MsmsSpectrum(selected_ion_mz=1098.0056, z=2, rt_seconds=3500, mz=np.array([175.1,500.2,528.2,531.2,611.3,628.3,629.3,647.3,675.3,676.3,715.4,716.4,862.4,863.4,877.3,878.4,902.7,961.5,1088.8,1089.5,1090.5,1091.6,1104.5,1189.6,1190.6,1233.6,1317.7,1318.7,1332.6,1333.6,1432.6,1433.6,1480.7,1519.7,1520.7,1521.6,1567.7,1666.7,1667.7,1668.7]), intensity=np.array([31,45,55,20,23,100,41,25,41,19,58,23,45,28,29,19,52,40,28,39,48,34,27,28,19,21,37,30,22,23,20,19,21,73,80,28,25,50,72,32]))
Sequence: YGGLHFSDQ[+0.9840]VEVFSPPGSDR - 45%; or YGGLHFSDQVEVFSPPGSDR with an M+1 precursor - 40%
Either deamidation, or the instrument picked a heavier isotope.
From protein: Collagen alpha-2(VI) chain (COL6A2, P12110)
Protein's organism: Homo sapiens
Observed mass: 2193.997 Da
Assignments for the first candidate: 175.1 -> y1 | 500.2 -> a5 | 528.2 -> b5 | 531.2 -> y5 | 611.3 -> y6-17 | 628.3 -> y6 | 629.3 -> y6 M+1 | 647.3 -> a6 | 675.3 -> b6 | 676.3 -> b6 M+1 | 715.4 -> y7 | 716.4 -> y7 M+1 | 862.4 -> y8 | 863.4 -> y8 M+1 | 877.3 -> b8 | 878.4 -> b8 M+1 | 961.5 -> y9 | 1088.8 -> precursor-18^2 | 1090.5 -> y10 | 1091.6 -> y10 M+1 | 1189.6 -> y11 | 1190.6 -> y11 M+1 | 1318.7 -> y12 | 1333.6 -> b12 | 1433.6 -> y13 | 1480.7 -> b13 | 1520.7 -> y14 | 1521.6 -> y14 M+1 | 1567.7 -> b14 | 1667.7 -> y15 | 1668.7 -> y15 M+1

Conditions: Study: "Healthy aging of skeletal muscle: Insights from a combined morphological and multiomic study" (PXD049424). Species sampled: Homo sapiens. Recorded for this sample: material: skeletal muscle biopsy; clinical group: healthy (no neuromuscular disorder); extract: whole tissue protein lysate, tryptic digest. Digestion was done with trypsin. Setup: Orbitrap Fusion Lumos, HCD. Fragment tolerance: 0.5 m/z.